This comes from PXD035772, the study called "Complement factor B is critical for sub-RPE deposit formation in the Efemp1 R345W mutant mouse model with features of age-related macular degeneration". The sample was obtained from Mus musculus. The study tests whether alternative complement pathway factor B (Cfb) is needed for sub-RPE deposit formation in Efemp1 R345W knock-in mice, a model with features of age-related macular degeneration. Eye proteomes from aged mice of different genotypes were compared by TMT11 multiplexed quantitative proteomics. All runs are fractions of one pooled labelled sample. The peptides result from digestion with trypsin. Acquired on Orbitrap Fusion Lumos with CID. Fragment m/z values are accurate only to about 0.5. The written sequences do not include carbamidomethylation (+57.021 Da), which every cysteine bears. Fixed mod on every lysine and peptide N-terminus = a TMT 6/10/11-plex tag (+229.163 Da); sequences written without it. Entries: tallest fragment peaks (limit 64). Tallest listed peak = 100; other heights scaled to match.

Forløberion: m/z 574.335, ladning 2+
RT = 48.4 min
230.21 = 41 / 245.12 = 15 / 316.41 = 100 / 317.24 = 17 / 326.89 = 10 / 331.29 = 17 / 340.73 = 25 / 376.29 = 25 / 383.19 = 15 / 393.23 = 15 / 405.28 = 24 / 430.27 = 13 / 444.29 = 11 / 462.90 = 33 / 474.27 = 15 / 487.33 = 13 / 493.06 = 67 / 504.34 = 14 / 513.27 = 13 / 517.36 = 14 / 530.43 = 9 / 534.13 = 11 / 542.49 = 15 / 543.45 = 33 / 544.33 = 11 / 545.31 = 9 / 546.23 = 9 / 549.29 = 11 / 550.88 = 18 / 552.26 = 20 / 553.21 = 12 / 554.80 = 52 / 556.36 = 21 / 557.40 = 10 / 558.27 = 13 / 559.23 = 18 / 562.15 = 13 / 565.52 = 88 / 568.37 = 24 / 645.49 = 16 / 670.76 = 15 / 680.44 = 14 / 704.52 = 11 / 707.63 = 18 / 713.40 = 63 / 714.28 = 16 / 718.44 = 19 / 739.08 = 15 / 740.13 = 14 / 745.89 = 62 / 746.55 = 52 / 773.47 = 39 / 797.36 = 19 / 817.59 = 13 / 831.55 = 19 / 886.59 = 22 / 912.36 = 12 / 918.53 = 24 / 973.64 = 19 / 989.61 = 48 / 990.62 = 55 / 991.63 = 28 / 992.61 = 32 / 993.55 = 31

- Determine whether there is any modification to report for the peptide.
  Modifications to report: none.

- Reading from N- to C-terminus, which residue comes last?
  Arginine, written R.

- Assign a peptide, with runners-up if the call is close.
  SLSQQLSR
Assignment confidence: 99%

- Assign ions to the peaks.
  316.41: y5++; 718.44: y6; 831.55: y7; 430.27: b2; 517.36: b3; 645.49: b4; 773.47: b5; 886.59: b6; 973.64: b7; 565.52: parent-H2O++

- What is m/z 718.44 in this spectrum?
  Assignment for m/z 718.44: y6, i.e. the last 6 residues (SQQLSR), charge 1+.